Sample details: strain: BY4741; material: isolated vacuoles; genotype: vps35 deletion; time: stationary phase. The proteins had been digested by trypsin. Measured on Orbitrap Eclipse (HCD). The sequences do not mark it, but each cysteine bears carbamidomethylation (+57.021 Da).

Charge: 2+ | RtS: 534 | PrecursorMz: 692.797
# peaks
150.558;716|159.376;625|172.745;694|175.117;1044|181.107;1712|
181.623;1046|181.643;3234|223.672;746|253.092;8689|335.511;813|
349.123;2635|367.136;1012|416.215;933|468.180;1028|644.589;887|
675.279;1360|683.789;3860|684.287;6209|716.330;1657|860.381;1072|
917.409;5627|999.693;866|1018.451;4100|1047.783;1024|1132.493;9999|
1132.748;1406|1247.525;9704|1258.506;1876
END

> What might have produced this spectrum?
HDNTGGSYGGTYR
P(correct): 99%
Alternative assignments: none in contention

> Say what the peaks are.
{"175.117": "y1", "253.092": "b2", "349.123": "b3-H2O", "367.136": "b3", "468.180": "b4", "683.789": "precursor-H2O^2+", "684.287": "precursor-NH3^2+", "716.330": "y6", "860.381": "y8", "917.409": "y9", "1018.451": "y10", "1132.493": "y11", "1247.525": "y12"}

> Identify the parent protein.
Cytochrome c peroxidase, mitochondrial (CCP1, P00431), residues 127 to 139.

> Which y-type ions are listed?
y1, y6, y8, y9, y10, y11 and y12.

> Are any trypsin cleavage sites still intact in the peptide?
No missed cleavages.

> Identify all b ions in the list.
b2, b3 and b4.